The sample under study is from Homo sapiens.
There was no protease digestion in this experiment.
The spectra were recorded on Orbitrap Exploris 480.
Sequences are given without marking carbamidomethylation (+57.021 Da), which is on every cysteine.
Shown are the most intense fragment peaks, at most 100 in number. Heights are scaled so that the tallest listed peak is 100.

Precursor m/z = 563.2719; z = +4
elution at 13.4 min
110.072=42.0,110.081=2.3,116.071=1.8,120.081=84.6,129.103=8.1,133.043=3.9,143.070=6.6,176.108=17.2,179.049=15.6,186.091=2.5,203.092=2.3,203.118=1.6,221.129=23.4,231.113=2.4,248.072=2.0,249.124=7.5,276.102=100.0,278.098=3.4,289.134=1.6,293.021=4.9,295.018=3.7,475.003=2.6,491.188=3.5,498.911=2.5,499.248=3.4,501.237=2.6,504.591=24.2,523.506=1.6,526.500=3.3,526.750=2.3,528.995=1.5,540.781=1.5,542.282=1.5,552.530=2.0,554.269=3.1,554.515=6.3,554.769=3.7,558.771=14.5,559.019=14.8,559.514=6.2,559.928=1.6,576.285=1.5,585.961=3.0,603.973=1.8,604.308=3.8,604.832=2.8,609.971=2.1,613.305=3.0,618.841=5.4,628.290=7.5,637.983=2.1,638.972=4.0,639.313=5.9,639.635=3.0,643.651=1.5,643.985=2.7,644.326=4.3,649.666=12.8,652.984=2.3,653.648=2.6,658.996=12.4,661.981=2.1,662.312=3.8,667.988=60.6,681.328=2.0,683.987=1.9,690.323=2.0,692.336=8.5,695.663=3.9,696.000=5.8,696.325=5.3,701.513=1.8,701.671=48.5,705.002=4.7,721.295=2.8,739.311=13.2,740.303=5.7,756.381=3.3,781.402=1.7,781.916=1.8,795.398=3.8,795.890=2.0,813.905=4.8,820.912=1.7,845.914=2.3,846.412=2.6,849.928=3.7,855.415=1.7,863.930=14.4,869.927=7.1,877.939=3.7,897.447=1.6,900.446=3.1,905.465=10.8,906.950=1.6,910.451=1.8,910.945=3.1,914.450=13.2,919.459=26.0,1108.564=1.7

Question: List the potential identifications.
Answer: FTSCKDKKEIRACNVHPC
Confidence: 99%
Lower-ranked matches: none in contention

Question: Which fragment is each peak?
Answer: 110.072 = imm H; 120.081 = imm F; 133.043 = imm C(cam); 179.049 = y_1+; 221.129 = a_2+; 231.113 = b_2-H2O+; 248.072 = SC internal; 249.124 = b_2+; 276.102 = y_2+; 289.134 = CK internal; 504.591 = y_12+++; 554.269 = b_9-NH3++; 554.769 = b_9-NH3++ isotope; 558.771 = prec-H2O++++; 559.019 = prec-NH3++++; 613.305 = b_15+++; 628.290 = y_10++; 638.972 = y_15+++; 658.996 = b_16+++; 667.988 = y_16+++; 692.336 = y_11++; 701.671 = y_17+++; 721.295 = b_6-H2O+; 739.311 = b_6+; 756.381 = y_12++; 813.905 = y_13++; 869.927 = b_14++; 877.939 = y_14++; 910.451 = b_15-H2O++; 910.945 = b_15-NH3++; 919.459 = b_15++